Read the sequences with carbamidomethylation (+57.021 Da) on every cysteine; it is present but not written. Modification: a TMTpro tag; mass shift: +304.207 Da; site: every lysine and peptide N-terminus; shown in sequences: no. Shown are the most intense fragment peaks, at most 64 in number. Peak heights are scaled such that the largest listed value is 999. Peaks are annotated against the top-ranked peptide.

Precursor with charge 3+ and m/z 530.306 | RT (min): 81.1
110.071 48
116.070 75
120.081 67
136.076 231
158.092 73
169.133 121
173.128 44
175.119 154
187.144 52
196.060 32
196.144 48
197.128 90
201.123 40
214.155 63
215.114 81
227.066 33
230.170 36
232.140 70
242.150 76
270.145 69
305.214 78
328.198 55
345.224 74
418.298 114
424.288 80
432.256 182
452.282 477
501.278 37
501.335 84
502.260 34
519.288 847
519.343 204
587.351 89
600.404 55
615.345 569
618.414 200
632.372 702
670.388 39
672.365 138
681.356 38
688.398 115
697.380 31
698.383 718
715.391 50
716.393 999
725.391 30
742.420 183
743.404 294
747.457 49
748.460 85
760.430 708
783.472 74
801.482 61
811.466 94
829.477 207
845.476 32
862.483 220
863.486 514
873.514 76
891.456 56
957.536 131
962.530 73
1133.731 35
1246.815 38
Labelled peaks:
y1: 175.119
y2: 232.140
y3: 345.224
y4: 432.256
y5: 519.288
y6: 632.372
y7: 760.430
y8: 873.514
b1: 452.282
b2: 615.345
b3: 716.393
b4: 829.477
b5: 957.536
y1-NH3: 158.092
y2-NH3: 215.114
y3-NH3: 328.198
y5-H2O: 501.278
y5-NH3: 502.260
y7-H2O: 742.420
y7-NH3: 743.404
b3-H2O: 698.383
b4-H2O: 811.466
a1: 424.288
a2: 587.351
a3: 688.398
a4: 801.482
internal-IS-CO: 173.128
internal-IS: 201.123
internal-IQ-CO: 214.155
internal-IQ: 242.150
imm F: 120.081
imm Y: 136.076
tag ion: 305.214
Best match: FYTIQISSLGR
Probability: 99%
Modified residues: only the fixed ones
Molecular formula: C67[13C]7H118N16[15N]2O20
Intensity explained: 74%
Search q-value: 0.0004
Source protein: Alpha-galactosidase (Gla, A0ABK0LNX9)
Location: 366-376
Species: Rattus norvegicus
Order not shown by the fragments: none

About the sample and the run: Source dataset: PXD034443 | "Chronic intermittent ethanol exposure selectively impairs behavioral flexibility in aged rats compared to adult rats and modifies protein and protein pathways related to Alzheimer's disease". The sample was sourced from Rattus norvegicus. Experimental condition: material: hippocampus; time: young adult (8 weeks old at start); tmt mix: ethanol gavage and water gavage rats; fraction: 20. Protein digestion was performed with trypsin. The spectra were recorded on Q Exactive HF.